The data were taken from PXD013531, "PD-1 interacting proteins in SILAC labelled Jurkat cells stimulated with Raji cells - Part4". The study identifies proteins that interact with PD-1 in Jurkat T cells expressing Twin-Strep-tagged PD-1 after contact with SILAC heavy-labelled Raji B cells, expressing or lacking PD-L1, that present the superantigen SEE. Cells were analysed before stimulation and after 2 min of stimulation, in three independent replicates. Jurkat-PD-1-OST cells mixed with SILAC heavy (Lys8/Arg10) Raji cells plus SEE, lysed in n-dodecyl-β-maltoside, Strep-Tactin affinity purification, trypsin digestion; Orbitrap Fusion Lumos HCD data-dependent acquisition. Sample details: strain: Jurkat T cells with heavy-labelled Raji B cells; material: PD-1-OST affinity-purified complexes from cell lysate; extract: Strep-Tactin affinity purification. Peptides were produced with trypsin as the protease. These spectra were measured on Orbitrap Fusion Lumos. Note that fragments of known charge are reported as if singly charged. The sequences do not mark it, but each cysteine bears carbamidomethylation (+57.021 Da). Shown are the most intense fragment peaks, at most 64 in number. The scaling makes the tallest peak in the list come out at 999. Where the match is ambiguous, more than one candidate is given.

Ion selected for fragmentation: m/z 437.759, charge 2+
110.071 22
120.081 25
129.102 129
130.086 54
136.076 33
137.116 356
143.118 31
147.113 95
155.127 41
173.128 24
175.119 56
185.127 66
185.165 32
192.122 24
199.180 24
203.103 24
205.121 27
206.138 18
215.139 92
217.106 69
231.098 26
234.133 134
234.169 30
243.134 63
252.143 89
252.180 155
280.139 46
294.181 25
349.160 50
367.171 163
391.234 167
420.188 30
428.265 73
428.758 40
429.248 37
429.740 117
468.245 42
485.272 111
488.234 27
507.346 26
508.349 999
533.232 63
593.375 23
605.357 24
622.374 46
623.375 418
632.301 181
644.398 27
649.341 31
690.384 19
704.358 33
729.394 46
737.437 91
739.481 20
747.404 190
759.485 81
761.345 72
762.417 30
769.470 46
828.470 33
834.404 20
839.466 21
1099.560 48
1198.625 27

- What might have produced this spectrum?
  #1 DK[Label:13C(6)15N(2)]DPILR[Label:13C(6)15N(4)] (0.98)

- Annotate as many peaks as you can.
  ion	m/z
y1	185.127
b2-H2O	234.133
b2	252.143
b3-H2O	349.160
b3	367.171
prec-H2O 2+	428.758
prec-NH3 2+	429.248
y4	508.349
y5	623.375
y6	759.485

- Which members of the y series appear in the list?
  y1, y4, y5 and y6.

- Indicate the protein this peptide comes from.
  26S proteasome non-ATPase regulatory subunit 1 (PSMD1, Q99460), residues 573 to 579.